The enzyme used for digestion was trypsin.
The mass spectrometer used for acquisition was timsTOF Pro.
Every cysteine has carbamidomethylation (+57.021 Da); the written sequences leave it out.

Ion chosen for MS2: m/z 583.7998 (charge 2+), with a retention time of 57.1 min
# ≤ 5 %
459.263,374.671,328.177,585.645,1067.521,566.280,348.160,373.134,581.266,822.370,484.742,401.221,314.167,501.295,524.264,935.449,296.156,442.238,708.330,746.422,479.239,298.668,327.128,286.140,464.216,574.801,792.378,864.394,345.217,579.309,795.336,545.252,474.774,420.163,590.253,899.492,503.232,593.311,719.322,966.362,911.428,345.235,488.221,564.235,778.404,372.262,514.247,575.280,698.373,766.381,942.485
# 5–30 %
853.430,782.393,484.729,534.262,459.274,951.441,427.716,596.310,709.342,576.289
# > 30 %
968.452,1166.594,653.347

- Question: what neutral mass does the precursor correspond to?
  The m/z less the proton mass (1.00728), all multiplied by 2, is 1165.585 Da.

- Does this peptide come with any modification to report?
  The answer is no.

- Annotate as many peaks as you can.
  - y4, 459.263
- y5 2+, 298.668
- y6, 653.347
- y7, 782.393
- y8, 853.430
- y9, 968.452
- y9 2+, 484.729
- y10, 1067.521
- y10 2+, 534.262
- b3, 314.167
- b5, 514.247
- b7, 708.330
- b8, 822.370
- b9, 935.449
- y4-NH3, 442.238
- y5-NH3, 579.309
- y9-NH3, 951.441
- b3-H2O, 296.156
- b10-NH3 2+, 488.221
- prec-H2O 2+, 574.801
- prec-NH3 2+, 575.280
- prec, 1166.594
- int(VDA), 286.140
- int(DAEG), 373.134

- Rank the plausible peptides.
  VVDAEGHNLGR (almost certain, 99%)

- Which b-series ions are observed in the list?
  b3, b5, b7, b8 and b9.

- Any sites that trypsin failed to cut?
  None were missed.

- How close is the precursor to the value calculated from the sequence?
  Compared with the calculated m/z (583.7993), the error amounts to +0.9 ppm.